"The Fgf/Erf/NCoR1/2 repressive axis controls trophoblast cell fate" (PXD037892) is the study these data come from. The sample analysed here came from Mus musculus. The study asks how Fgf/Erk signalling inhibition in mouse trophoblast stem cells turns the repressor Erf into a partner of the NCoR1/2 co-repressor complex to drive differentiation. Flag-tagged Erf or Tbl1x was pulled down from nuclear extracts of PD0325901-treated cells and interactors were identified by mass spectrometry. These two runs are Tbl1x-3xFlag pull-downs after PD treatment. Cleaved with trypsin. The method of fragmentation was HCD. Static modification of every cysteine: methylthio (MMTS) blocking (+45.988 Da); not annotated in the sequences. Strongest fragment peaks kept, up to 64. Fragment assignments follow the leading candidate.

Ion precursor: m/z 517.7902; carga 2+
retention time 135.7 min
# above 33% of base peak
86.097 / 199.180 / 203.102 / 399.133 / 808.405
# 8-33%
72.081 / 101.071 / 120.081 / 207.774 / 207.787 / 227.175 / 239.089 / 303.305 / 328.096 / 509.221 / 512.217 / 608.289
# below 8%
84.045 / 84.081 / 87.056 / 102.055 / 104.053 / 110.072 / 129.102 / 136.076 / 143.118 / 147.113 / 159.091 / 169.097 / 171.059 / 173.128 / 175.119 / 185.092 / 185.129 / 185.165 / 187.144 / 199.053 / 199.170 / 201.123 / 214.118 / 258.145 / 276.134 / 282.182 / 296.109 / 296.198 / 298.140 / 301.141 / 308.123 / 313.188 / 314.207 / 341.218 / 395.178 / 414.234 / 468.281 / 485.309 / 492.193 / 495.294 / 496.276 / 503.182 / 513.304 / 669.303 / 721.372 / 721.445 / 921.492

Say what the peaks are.
147.113 = y1 +K | 296.109 = y2 +C | 395.178 = y3 +V | 509.221 = y4 +N | 608.289 = y5 +V | 721.372 = y6 +I | 808.405 = y7 +S | 921.492 = y8 +L | 227.175 = b2 +LL | 314.207 = b3 +S | 129.102 = y1-H2O | 492.193 = y4-NH3 | 296.198 = b3-H2O | 199.180 = a2 | 173.128 = internal LS-CO | 201.123 = internal LS | 214.118 = internal VN | 313.188 = internal VNV | 414.234 = internal SIVN | 72.081 = imm V | 84.081 = imm K-NH3 | 86.097 = imm L/I | 87.056 = imm N

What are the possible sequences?
LLSIVNVCK, confident

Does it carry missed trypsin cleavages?
Zero missed sites.